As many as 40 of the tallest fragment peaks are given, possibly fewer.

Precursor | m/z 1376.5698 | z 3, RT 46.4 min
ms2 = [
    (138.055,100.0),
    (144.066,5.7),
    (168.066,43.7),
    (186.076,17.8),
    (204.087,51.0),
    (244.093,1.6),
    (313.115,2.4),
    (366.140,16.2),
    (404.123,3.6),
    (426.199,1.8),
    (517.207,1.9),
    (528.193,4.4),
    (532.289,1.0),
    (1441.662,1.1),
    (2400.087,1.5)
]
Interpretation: no confident match

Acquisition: This one is from Equus caballus. The peptides result from digestion with trypsin. Instrument: Q Exactive.